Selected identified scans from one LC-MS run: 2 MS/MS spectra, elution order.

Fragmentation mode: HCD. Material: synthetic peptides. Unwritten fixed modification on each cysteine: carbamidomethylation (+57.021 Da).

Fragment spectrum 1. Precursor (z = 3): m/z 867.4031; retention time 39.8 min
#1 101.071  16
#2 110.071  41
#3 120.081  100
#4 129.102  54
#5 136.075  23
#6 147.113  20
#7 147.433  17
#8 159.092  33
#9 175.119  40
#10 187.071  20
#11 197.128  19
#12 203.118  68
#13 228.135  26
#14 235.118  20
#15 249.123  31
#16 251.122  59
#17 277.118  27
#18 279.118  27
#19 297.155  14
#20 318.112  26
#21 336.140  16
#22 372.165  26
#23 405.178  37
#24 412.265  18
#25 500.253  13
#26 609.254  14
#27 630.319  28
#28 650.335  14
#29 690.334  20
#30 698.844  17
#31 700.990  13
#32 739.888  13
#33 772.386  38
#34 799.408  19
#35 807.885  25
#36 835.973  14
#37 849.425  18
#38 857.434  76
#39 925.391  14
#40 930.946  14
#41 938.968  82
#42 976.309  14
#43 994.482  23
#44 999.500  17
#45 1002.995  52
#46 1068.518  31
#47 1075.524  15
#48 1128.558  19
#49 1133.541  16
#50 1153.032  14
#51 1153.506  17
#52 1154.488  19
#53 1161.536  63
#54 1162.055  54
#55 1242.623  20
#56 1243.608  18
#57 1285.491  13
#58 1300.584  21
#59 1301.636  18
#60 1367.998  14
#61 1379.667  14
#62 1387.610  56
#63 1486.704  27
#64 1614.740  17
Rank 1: FMGEMQYGLFHGEGVRQCGLGAR (90%)
Ions assigned:
101.07  Q immonium
110.07  H immonium
120.08  F immonium
136.08  Y immonium
175.12  y1
187.07  GE internal
228.14  GLG internal
251.12  a2
279.12  b2
318.11  MGE internal
336.14  b3
630.32  y12^2
690.33  y13-NH3^2
698.84  y13^2
772.39  y14^2
857.43  y16^2
938.97  y17^2
994.48  y18-NH3^2
1003.00  y18^2
1068.52  y19^2
1153.03  y21-NH3^2
1161.54  y21^2
1379.67  y13-NH3

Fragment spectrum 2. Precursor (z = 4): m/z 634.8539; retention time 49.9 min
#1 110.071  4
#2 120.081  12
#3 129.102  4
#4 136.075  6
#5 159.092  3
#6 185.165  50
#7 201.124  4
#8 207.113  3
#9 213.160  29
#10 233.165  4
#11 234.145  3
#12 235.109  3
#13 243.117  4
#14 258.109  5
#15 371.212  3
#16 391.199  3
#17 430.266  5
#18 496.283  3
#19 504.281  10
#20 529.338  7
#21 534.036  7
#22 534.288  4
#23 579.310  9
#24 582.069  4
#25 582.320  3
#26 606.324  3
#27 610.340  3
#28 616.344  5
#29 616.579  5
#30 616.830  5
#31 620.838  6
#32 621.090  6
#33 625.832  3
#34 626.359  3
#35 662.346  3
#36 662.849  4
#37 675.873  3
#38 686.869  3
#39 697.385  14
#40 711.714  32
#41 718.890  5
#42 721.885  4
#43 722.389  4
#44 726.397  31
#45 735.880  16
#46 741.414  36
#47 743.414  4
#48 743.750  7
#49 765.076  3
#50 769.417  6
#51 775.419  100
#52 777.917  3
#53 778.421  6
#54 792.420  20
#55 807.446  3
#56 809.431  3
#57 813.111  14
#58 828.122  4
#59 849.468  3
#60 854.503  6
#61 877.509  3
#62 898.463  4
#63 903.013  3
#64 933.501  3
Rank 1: VLFSGEVSGRITLWHIPDVPVSK (99%)
Ions assigned:
110.07  H immonium
120.08  F immonium
129.10  y1-H2O
159.09  W immonium
185.17  a2
207.11  FS-CO internal
213.16  b2
234.15  y2
235.11  FS internal
371.21  y7^2
430.27  y4
496.28  y9^2
504.28  b5
529.34  y5
626.36  y6-H2O
697.39  y19^3
726.40  y20^3
741.41  y7
775.42  y21^3
813.11  y22^3
854.50  y8
903.01  y16^2